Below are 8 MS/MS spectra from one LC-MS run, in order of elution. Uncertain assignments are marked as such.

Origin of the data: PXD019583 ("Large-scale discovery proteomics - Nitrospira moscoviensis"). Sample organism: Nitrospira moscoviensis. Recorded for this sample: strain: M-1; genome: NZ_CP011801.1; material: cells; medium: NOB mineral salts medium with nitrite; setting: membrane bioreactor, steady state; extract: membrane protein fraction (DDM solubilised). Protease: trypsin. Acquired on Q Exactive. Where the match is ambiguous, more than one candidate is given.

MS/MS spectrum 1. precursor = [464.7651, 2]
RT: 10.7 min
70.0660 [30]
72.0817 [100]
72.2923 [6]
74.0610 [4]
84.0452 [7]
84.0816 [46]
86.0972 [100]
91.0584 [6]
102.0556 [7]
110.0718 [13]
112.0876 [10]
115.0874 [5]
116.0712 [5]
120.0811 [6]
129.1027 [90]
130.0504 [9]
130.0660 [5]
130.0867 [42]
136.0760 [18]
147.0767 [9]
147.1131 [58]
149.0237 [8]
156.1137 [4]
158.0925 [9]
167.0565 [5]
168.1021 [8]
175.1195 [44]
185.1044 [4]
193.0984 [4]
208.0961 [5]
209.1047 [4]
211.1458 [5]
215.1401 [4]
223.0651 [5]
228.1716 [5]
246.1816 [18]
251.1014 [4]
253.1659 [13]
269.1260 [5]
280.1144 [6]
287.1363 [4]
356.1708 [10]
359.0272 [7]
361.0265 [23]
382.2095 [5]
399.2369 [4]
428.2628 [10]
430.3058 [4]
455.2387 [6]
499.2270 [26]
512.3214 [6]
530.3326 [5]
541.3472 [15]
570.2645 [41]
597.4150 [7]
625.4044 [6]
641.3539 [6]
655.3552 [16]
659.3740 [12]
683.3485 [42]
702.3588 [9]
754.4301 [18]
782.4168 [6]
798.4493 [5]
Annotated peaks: 147.1131 = y1; 246.1816 = y2; 430.3058 = y4; 185.1044 = b1; 499.2270 = b4; 570.2645 = b5; 683.3485 = b6; 782.4168 = b7; 129.1027 = y1-H2O; 130.0867 = y1-NH3; 228.1716 = y2-H2O; 655.3552 = a6; 72.0817 = imm. V; 84.0452 = imm. Q-NH3; 84.0816 = imm. K-NH3; 86.0972 = imm. L/I; 112.0876 = imm. R-NH3
Peptide: [Formyl]-RQADALVK [0.80]

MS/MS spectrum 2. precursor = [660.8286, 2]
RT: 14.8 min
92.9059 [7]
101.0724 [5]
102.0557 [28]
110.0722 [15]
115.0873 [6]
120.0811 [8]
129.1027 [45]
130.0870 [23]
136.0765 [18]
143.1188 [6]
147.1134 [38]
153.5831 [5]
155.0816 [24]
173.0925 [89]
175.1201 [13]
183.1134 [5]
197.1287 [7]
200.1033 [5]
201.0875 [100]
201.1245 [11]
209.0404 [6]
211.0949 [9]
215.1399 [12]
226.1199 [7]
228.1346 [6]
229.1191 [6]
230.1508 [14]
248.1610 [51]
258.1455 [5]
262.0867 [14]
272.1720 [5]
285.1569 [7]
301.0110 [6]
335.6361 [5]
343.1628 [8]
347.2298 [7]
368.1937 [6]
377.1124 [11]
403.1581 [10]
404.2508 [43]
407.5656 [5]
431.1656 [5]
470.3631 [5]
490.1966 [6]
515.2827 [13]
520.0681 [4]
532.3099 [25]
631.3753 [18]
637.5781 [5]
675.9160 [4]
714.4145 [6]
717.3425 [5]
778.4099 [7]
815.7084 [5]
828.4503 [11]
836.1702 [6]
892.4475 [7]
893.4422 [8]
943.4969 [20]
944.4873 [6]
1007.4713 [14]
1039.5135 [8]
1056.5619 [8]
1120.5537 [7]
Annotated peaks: 147.1134 = y1; 248.1610 = y2; 347.2298 = y3; 404.2508 = y4; 532.3099 = y5; 631.3753 = y6; 778.4099 = y7; 893.4422 = y8; 201.0875 = b2; 129.1027 = y1-H2O; 130.0870 = y1-NH3; 230.1508 = y2-H2O; 515.2827 = y5-NH3; 714.4145 = y7-CH4SO; 173.0925 = a2; 183.1134 = internal VT-H2O; 201.1245 = internal VT; 228.1346 = internal LN; 258.1455 = internal GVT; 285.1569 = internal VQG; 343.1628 = internal LNN[Deamidated]; 377.1124 = internal NN[Deamidated]M[Oxidation]; 490.1966 = internal LNN[Deamidated]M[Oxidation]; 101.0724 = imm. Q; 102.0557 = imm. E
Peptide: AELNN[Deamidated]M[Oxidation]VQGVTK [0.70]; alternatively AELN[Deamidated]NM[Oxidation]VQGVTK [0.30]

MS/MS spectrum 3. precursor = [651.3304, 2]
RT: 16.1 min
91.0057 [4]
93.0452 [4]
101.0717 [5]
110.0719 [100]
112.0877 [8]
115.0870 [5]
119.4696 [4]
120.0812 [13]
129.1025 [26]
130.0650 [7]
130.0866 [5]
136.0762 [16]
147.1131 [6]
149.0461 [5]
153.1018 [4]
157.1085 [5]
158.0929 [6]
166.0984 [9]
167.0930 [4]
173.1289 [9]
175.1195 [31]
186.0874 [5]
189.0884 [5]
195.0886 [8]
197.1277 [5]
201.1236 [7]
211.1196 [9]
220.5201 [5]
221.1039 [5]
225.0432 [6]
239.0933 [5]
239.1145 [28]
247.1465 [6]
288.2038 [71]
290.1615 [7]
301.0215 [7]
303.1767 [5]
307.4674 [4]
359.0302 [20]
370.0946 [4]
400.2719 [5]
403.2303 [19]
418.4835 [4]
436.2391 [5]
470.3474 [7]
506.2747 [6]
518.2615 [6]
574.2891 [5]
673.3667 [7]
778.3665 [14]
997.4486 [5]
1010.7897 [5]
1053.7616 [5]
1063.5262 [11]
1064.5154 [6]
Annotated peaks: 175.1195 = y1; 288.2038 = y2; 403.2303 = y3; 518.2615 = y4; 778.3665 = y6; 239.1145 = b2; 157.1085 = y1-H2O; 158.0929 = y1-NH3; 574.2891 = y10-NH3++; 221.1039 = b2-H2O; 506.2747 = b5-H2O; 211.1196 = a2; 110.0719 = imm. H; 112.0877 = imm. R-NH3; 136.0762 = imm. Y
Peptide: HTLTAPYN[Deamidated]DIR [0.99]
PTMs: deamidation on N8
Formula: C57H88N16O19
Monoisotopic mass: 1300.6412 Da
Residues whose order the peaks leave open: H1-T2, L3-A5, P6-Y7

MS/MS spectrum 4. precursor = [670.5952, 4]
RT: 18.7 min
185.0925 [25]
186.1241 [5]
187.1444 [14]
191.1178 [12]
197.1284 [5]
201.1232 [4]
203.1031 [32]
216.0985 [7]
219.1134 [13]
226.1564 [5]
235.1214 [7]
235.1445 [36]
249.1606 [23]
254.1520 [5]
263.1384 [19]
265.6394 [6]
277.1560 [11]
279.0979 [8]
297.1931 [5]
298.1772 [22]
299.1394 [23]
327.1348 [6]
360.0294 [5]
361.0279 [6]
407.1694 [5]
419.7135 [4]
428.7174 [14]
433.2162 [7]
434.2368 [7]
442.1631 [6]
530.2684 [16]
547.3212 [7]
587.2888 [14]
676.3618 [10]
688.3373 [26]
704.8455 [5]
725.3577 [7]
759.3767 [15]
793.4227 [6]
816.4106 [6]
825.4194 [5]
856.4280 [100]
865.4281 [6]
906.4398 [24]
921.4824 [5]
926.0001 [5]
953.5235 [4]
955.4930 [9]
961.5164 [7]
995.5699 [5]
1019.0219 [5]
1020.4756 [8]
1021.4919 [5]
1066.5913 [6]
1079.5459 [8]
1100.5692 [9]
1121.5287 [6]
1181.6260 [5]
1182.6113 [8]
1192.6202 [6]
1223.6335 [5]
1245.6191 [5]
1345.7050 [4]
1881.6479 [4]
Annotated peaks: 433.2162 = y5; 530.2684 = y6; 265.6394 = y6++; 587.2888 = y7; 688.3373 = y8; 759.3767 = y9; 856.4280 = y10; 428.7174 = y10++; 955.4930 = y11; 926.0001 = y20++; 961.5164 = y21++; 1019.0219 = y22++; 1100.5692 = y23++; 203.1031 = b2; 816.4106 = b25+++; 419.7135 = y10-H2O++; 185.0925 = b2-H2O; 298.1772 = b3-H2O; 725.3577 = b14-NH3++; 197.1284 = internal VP; 216.0985 = internal GTG; 249.1606 = internal IY-CO; 277.1560 = internal IY; 279.0979 = internal YD; 297.1931 = internal PAK; 299.1394 = internal YY-CO; 327.1348 = internal YY; 442.1631 = internal YYD
Peptide: TTIYYDAGTGRVPAKEVPATGPSGGGR picked at isotope +1 [0.99]
PTMs: none
Formula: C116H184N34O39
Monoisotopic mass: 2677.3460 Da
Residues whose order the peaks leave open: I3-Y4, G8-E16, S23-G25, G26-R27

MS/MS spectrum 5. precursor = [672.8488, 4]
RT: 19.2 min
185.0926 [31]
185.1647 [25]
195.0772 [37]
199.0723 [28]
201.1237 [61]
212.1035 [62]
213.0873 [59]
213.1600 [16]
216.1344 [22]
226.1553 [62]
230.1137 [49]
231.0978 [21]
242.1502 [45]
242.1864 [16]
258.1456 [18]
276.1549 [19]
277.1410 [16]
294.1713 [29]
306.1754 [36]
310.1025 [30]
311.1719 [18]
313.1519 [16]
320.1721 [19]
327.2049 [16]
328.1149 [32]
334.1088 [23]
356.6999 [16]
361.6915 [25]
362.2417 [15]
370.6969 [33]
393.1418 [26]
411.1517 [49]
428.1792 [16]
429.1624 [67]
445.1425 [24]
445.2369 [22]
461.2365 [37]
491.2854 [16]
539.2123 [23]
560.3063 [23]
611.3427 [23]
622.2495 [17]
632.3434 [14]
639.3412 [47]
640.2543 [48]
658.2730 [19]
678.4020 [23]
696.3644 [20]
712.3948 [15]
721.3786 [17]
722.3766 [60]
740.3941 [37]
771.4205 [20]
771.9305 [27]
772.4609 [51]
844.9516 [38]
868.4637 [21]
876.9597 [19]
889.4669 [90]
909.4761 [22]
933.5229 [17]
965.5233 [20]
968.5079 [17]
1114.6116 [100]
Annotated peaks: 362.2417 = y3; 491.2854 = y4; 721.3786 = y6; 889.4669 = y8; 445.2369 = y8++; 1114.6116 = y10; 678.4020 = y12++; 199.0723 = b2-H2O; 328.1149 = b3-H2O; 429.1624 = b4-H2O; 658.2730 = b6-H2O
Peptide: Q[Deamidated]SETQTVLQMADLKPKPATEESKK [0.35]; alternatively QSETQTVLQ[Deamidated]MADLKPKPATEESKK [0.25]; alternatively QSETQ[Deamidated]TVLQMADLKPKPATEESKK [0.15]; alternatively QSETQTVLQMADLKPKPATEESKK picked at isotope +1 [0.10]

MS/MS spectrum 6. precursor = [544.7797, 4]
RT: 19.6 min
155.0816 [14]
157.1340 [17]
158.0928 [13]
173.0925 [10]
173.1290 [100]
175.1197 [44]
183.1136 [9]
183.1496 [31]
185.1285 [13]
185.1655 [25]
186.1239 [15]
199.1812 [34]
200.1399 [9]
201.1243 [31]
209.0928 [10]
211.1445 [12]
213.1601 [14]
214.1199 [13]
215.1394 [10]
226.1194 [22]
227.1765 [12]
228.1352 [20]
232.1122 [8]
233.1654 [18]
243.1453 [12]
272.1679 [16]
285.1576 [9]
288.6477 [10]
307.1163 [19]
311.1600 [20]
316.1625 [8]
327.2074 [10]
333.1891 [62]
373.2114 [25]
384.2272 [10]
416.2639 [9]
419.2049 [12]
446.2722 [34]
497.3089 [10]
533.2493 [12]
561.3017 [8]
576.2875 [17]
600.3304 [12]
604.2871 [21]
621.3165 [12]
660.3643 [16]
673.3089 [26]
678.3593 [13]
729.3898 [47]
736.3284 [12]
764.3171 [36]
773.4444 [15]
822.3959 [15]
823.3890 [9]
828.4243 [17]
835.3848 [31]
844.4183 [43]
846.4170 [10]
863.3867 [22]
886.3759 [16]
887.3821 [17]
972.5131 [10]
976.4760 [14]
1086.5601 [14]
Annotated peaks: 175.1197 = y1; 333.1891 = y3; 446.2722 = y4; 272.1679 = y5++; 729.3898 = y7; 844.4183 = y8; 972.5131 = y9; 1086.5601 = y10; 600.3304 = y11++; 419.2049 = b3; 533.2493 = b4; 604.2871 = b5; 764.3171 = b6; 863.3867 = b7; 976.4760 = b8; 158.0928 = y1-NH3; 316.1625 = y3-NH3; 576.2875 = a5
Peptide: FDRNAC[Carbamidomethyl]VLINKDGEPIGTR picked at isotope +1 [0.98]
PTMs: carbamidomethylation on C6
Formula: C92H151N29O30S
Monoisotopic mass: 2174.0902 Da
Residues whose order the peaks leave open: F1-R3, G13-E14, G17-T18

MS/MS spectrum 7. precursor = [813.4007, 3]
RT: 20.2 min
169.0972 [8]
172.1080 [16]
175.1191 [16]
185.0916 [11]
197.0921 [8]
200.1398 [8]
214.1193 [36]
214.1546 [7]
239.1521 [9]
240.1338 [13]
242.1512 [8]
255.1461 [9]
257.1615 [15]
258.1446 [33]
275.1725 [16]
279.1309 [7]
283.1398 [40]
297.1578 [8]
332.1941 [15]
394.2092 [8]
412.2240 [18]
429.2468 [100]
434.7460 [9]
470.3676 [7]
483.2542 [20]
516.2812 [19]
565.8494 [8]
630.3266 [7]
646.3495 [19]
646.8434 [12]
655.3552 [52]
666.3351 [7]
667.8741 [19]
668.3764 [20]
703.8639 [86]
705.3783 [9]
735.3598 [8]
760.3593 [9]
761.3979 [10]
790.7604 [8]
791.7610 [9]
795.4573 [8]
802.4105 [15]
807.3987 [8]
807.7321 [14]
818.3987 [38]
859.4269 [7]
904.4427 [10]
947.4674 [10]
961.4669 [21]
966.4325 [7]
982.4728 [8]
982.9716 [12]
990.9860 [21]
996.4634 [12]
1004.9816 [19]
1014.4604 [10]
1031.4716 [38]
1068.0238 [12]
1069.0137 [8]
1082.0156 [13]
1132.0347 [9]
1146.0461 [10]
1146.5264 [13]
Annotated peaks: 275.1725 = y2; 332.1941 = y3; 429.2468 = y4; 516.2812 = y5; 630.3266 = y6; 802.4105 = y8; 1031.4716 = y10; 214.1193 = b2; 761.3979 = b6; 646.3495 = b11++; 703.8639 = b12++; 818.3987 = b14++; 904.4427 = b16++; 961.4669 = b17++; 1004.9816 = b18++; 1082.0156 = b20++; 1146.0461 = b21++; 257.1615 = y2-H2O; 258.1446 = y2-NH3; 412.2240 = y4-NH3; 1014.4604 = y10-NH3; 197.0921 = b2-NH3; 996.4634 = b18-NH3++; 807.3987 = parent-NH3+++; 185.0916 = internal SP; 283.1398 = internal PGQ; 807.7321 = parent-NH3+++ 13C
Peptide: VNLDYRFVGARN[Deamidated]NDTANSPGQK picked at isotope +1 [0.85]
PTMs: deamidation on N12
Formula: C103H161N33O36
Monoisotopic mass: 2436.1782 Da
Residues whose order the peaks leave open: V1-N2, L3-R6, F7-R11, N13-D14, T15-A16

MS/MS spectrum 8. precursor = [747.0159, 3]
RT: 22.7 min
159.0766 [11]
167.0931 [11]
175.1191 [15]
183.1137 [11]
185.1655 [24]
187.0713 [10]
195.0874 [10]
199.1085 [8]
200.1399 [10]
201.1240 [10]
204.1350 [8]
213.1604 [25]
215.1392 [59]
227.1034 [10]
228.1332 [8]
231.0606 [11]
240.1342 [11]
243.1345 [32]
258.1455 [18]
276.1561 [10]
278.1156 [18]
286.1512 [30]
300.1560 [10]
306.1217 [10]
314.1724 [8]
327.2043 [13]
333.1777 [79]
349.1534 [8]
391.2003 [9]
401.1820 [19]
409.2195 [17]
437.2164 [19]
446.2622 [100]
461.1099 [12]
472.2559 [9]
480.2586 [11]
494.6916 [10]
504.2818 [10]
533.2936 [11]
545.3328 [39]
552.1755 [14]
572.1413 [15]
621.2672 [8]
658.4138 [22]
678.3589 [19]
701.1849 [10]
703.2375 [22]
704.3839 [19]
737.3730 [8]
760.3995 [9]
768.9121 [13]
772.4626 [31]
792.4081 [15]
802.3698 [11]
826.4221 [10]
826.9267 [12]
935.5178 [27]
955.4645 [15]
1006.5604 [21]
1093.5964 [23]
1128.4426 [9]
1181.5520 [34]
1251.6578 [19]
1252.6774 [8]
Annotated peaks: 276.1561 = y2; 333.1777 = y3; 167.0931 = y3++; 446.2622 = y4; 545.3328 = y5; 658.4138 = y6; 772.4626 = y7; 935.5178 = y8; 1006.5604 = y9; 1093.5964 = y10; 1251.6578 = y12; 704.3839 = y13++; 768.9121 = y14++; 826.4221 = y15++; 243.1345 = b2; 300.1560 = b3; 437.2164 = b4; 703.2375 = b6; 494.6916 = b8++; 258.1455 = y2-H2O; 760.3995 = y14-NH3++; 1128.4426 = b10-H2O; 215.1392 = a2; 409.2195 = a4; 159.0766 = internal GT; 185.1655 = internal LV-CO; 187.0713 = internal EG; 195.0874 = internal GH; 200.1399 = internal NL-CO; 213.1604 = internal LV; 228.1332 = internal NL; 278.1156 = internal YN; 286.1512 = internal ER; 327.2043 = internal NLV; 349.1534 = internal AYN; 391.2003 = internal YNL; 401.1820 = internal DER; 461.1099 = internal GHC[Trioxidation]D; 552.1755 = internal C[Trioxidation]DER; 826.9267 = y15++ 13C
Peptide: IEGHC[Trioxidation]DERGTSAYNLVLGEK [0.90]
PTMs: trioxidation on C5
Formula: C92H147N27O36S
Monoisotopic mass: 2238.0223 Da
Residues whose order the peaks leave open: I1-E2, G9-T10, E19-K20